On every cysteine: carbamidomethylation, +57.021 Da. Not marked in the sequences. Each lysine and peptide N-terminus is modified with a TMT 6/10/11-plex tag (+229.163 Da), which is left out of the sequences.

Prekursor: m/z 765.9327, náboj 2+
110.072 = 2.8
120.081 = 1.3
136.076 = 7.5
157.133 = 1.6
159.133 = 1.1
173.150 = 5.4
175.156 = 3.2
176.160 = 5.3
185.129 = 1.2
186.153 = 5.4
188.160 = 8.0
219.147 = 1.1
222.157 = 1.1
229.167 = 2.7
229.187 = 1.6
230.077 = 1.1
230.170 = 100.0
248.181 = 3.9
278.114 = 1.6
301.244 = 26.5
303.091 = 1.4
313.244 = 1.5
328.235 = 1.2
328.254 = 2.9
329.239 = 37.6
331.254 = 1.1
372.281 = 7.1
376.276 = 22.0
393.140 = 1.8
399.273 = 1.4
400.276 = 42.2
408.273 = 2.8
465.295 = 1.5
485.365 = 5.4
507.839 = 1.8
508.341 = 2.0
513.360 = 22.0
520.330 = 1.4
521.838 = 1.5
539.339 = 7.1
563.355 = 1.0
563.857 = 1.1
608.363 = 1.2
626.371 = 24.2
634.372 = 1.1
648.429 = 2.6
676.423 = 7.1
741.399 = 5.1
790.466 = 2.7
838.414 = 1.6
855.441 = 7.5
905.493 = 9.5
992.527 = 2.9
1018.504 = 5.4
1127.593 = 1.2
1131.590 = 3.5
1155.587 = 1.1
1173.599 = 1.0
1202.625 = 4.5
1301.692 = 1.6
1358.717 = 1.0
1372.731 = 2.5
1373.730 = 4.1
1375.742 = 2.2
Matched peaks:
136.076	Imm-Y
157.133	int(AL-CO)
185.129	int(AL)
230.077	int(ND)
230.170	cleaved tag
278.114	int(YN)
301.244	a1
329.239	b1
372.281	a2
376.276	y1
393.140	int(YND)
400.276	b2
485.365	a3
513.360	b3
539.339	y2
608.363	y3-H2O
626.371	y3
648.429	a4
676.423	b4
741.399	y4
790.466	b5
838.414	y5-NH3
855.441	y5
905.493	b6
992.527	b7
1018.504	y6
1127.593	a8
1131.590	y7
1155.587	b8
1202.625	y8
Assignment: VALYNDSYK (confidence 99%)
Mods: only the fixed ones
Elemental formula: C65[13C]8H113N13[15N]2O20
Theoretical neutral mass: 1529.8495 Da
Matched intensity: 82%
Bonds covered: 8 of 8
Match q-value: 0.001
Order not shown by the fragments: none

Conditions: This one is from Plasmodium falciparum. Sample conditions: run type: fraction series; material: live cells; treatment: SC83288 dose series and vehicle (DMSO); thermal challenge temperature: 37 °C; TMT channels: 10-point SC83288 concentration range and DMSO; fraction: 8. The protein sample was treated with trypsin for digestion. MS2 spectra: HCD, acquired on Q Exactive.